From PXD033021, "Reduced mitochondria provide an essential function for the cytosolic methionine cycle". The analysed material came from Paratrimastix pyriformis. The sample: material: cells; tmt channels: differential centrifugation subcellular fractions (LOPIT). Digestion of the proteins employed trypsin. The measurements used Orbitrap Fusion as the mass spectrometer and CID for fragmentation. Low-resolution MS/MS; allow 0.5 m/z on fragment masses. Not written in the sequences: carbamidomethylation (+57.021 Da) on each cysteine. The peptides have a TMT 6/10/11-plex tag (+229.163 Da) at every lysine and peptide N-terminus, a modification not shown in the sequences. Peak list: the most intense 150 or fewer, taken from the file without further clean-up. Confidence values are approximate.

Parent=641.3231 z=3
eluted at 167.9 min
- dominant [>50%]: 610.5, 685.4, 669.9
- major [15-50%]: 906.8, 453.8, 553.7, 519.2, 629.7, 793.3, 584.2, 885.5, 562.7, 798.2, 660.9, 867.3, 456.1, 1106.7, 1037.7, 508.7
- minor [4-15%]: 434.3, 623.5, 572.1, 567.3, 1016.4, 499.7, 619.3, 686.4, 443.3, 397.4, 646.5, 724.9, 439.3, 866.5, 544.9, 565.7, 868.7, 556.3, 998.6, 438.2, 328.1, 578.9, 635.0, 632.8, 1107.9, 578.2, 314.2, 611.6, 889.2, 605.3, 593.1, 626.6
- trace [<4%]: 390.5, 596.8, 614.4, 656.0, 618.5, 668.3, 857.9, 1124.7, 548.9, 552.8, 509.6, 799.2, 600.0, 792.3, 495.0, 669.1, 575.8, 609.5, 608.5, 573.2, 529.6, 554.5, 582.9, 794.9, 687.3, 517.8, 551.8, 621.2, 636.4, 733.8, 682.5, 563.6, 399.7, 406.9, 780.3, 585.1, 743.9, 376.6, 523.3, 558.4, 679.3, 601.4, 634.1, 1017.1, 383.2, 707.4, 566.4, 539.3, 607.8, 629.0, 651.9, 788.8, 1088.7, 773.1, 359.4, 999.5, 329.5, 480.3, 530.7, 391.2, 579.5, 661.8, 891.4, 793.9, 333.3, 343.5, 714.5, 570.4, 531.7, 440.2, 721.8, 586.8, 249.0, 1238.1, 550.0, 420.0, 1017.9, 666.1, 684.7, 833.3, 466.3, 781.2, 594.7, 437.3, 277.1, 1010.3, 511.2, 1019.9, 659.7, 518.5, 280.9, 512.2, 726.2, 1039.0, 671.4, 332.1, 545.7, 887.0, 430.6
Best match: SLTDFLMSLTQQHGD (confidence 0.99)
Modified residues: only the fixed ones; Elemental formula: C80[13C]4H133N20[15N]O28S; Theoretical neutral mass: 1920.9454 Da; Error: +1.1 ppm; Matched intensity: 61%; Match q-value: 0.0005; Protein: Nascent polypeptide-associated complex subunit beta (PAPYR_10044, A0ABQ8U6W8); Protein positions: 99-113; Organism: Paratrimastix pyriformis; Measured neutral mass: 1920.947 Da; Specificity: one end was not made by the enzyme; Order taken from the database: S1-D4, H13-D15
Annotated peaks: [(328.1, "y3"), (397.4, "b5++"), (434.3, "y8-H2O++"), (443.3, "y8++"), (453.8, "b6++"), (456.1, "y4"), (499.7, "y9-H2O++"), (508.7, "y9++"), (519.2, "b7++"), (553.7, "b8-H2O++"), (562.7, "b8++"), (567.3, "y5-NH3"), (584.2, "y5"), (585.1, "y5 iso1"), (610.5, "b9-H2O++"), (619.3, "b9++"), (646.5, "b4"), (660.9, "b10-H2O++"), (669.9, "b10++"), (685.4, "y6"), (686.4, "y6 iso1"), (724.9, "b11-H2O++"), (793.3, "b5"), (798.2, "y7 or b12++"), (867.3, "y8-H2O"), (885.5, "y8"), (1016.4, "y9"), (1037.7, "b7"), (1124.7, "b8")]